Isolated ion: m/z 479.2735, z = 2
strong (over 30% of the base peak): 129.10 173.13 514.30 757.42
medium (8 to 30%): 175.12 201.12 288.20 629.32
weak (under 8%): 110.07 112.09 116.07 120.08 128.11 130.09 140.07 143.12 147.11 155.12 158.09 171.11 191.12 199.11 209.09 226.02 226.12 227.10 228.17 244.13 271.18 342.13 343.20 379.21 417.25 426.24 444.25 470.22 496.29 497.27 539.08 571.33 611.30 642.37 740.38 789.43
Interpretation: TVKDPELR (99%)
Mods: none | Error: +3.5 ppm | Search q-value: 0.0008 | Precursor neutral mass: 956.532 Da
Assigned peaks: 175.12 y(1); 288.20 y(2); 417.25 y(3); 514.30 y(4); 629.32 y(5); 757.42 y(6); 379.21 y(6)²⁺; 201.12 b(2); 444.25 b(4); 158.09 y(1)-NH3; 271.18 y(2)-NH3; 496.29 y(4)-H2O; 497.27 y(4)-NH3; 426.24 b(4)-H2O; 173.13 a(2); 199.11 PE-CO internal; 209.09 PE-H2O internal; 227.10 PE internal; 228.17 VK internal; 244.13 KD internal; 342.13 DPE internal; 343.20 VKD internal; 470.22 KDPE internal; 112.09 immonium R-NH3

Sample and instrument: The origin of the sample is Synechococcus elongatus PCC 7942 = FACHB-805. Conditions of this sample: strain: PCC 7942; material: cells; genotype: sucrose export strain (CscB-SPS); extract: streptavidin-enriched biotinylated proteins; comparison: ManS-APEX2 bait versus parent strain without fusion. Enzyme: trypsin. Recorded on Q Exactive. Where isotope peaks gave a fragment's charge, it was converted to its singly charged m/z.